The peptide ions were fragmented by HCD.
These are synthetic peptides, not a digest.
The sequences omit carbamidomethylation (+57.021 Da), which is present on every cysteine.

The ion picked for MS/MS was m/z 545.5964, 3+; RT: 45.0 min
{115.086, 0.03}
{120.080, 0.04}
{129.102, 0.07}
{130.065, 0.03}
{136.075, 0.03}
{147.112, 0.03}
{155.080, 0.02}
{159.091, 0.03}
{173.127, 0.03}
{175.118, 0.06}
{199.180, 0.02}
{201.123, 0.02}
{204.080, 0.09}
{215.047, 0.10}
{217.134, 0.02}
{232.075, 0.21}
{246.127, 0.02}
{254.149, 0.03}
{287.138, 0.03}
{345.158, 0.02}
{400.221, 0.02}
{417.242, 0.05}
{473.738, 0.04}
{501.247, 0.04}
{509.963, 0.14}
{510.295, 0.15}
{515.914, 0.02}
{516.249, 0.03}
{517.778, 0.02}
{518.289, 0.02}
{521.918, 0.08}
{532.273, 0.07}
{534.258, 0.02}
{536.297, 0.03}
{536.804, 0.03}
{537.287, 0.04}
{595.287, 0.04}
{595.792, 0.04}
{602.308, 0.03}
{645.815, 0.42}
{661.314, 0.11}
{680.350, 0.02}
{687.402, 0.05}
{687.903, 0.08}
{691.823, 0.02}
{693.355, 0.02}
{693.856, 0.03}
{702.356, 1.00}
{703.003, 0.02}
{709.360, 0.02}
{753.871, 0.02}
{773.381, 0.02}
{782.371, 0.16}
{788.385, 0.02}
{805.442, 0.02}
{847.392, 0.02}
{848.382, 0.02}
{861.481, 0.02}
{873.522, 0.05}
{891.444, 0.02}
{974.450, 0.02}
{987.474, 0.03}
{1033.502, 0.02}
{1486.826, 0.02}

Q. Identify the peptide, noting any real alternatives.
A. ACITRWWEDLER [near certain]

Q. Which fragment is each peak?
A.
  702.356 y10²⁺
  645.815 y9²⁺
  232.075 b2
  782.371 y11²⁺
  661.314 y5
  204.080 a2
  521.918 y11³⁺
  532.273 y4
  175.118 y1
  417.242 y3
  595.792 y8²⁺ iso1
  595.287 y8²⁺
  159.091 immonium W
  602.308 b5
  287.138 y2-NH3
  693.856 y10-H2O²⁺ iso1
  693.355 y10-H2O²⁺
  847.392 y6
  788.385 b6
  400.221 y3-NH3
  345.158 b3